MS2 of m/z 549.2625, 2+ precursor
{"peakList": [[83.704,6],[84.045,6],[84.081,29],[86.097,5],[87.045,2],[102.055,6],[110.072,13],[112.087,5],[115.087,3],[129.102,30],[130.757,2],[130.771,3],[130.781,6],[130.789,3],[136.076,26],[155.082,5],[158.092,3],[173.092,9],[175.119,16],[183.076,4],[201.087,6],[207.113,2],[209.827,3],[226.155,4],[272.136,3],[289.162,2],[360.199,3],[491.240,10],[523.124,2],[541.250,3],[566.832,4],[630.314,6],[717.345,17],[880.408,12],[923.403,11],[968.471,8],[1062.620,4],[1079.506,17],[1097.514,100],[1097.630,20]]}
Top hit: EAYSRMANR, 99%
Modifications: none | Elemental formula: C44H72N16O15S | Error: +1.9 ppm | Bonds covered: 6 of 8 | Species: Homo sapiens | Neutral mass: 1096.510 Da
Fragment annotation: p (1097.514), immonium Y (136.076), y6-NH3 (717.345), y1 (175.119), y7-NH3 (880.408), b8 (923.403), y4 (491.240), a2 (173.092), y8 (968.471), immonium E-H2O (84.045), a1 (102.055), y5-NH3 (630.314), b2 (201.087), immonium R-NH3 (112.087), b2-H2O (183.076), y3 (360.199), y2-NH3 (272.136), y1-NH3 (158.092), y2 (289.162)

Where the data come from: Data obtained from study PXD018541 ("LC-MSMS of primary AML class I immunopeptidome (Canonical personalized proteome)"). Source organism: Homo sapiens. Sample conditions: material: leukemic blasts; clinical group: acute myeloid leukemia; extract: MHC class I peptides. Enzyme field: none; sample not digested. Data acquired on Q Exactive HF.